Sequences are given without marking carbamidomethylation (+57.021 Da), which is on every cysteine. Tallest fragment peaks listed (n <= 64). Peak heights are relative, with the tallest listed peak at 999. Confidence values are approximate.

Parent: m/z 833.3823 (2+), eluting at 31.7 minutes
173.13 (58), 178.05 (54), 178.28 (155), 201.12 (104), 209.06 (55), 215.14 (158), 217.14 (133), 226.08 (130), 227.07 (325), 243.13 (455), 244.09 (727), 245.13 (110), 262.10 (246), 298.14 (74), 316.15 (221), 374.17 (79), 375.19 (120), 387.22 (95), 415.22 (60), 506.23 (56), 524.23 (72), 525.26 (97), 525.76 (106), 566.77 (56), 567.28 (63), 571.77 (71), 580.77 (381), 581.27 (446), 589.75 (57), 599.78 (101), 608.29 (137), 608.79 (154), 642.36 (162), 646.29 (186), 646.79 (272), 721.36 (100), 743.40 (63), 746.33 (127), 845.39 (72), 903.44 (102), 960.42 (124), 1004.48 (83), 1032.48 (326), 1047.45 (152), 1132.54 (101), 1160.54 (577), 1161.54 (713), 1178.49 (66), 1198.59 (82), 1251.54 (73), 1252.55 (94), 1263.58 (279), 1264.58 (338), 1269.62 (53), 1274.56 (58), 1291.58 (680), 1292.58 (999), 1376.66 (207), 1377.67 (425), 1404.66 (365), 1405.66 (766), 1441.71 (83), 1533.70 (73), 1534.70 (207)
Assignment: LSDVARTCEQMLEN [50%]; ISDVARTCEQMLEN [50%]
Precursor neutral mass: 1664.750 Da
Interpreted peaks (best match):
- y(2), 262.10
- y(3), 375.19
- y(4), 506.23
- y(10), 1251.54
- b(2), 201.12
- b(3), 316.15
- b(4), 415.22
- b(6), 642.36
- b(7), 743.40
- b(8), 903.44
- b(9), 1032.48
- b(10), 1160.54
- b(10) 2+, 580.77
- b(11), 1291.58
- b(11) 2+, 646.29
- b(12), 1404.66
- b(13), 1533.70
- y(2)-H2O, 244.09
- b(3)-H2O, 298.14
- b(10)-H2O 2+, 571.77
- b(11)-NH3, 1274.56
- a(2), 173.13
- a(4), 387.22
- a(9), 1004.48
- a(10), 1132.54
- a(11), 1263.58
- a(12), 1376.66
- int MLE, 374.17
- b(10) 2+ iso1, 581.27
- b(11) 2+ iso1, 646.79
- b(10) iso1, 1161.54
- y(10) iso1, 1252.55
- a(11) iso1, 1264.58
- b(11) iso1, 1292.58

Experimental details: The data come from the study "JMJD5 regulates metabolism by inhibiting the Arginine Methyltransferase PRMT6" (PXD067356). Species in the dataset: Homo sapiens and Mus musculus. Sample details: genotype: JMJD5 wild type. Proteolytic enzyme: trypsin. The instrument was Orbitrap Fusion Lumos, and the fragmentation method was HCD.